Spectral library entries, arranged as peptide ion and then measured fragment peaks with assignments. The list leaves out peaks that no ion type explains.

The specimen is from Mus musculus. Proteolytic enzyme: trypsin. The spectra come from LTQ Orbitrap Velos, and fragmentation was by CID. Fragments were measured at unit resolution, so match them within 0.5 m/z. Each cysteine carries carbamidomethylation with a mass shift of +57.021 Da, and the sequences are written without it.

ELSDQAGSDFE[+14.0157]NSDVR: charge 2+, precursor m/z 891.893
427.2	99	b4-H2O
476.3	68	y4
555.2	118	b5-H2O
556.2	121	b5-NH3
590.2	282	y5
591.2	118	y5 13C
626.2	349	b6-H2O
644.4	105	b6
669.8	117	y12(2+)
683.2	75	b7-H2O
727.2	187	y13(2+)
733.3	325	y6
734.5	78	y6 13C
771.3	190	b8-NH3 or y14(2+)
880.5	427	y7
881.3	204	y7 13C
883.0	848	p-H2O(2+)
995.4	260	y8
996.4	198	y8 13C
1032.3	178	b10-H2O
1050.4	76	b10
1082.5	197	y9
1083.4	158	y9 13C
1122.5	69	y10-NH3
1139.5	999	y10
1140.5	444	y10 13C
1210.4	641	y11
1211.3	213	y11 13C
1289.6	74	b12-H2O
1509.7	141	b14
1510.6	107	b14 13C
Confidence: 90%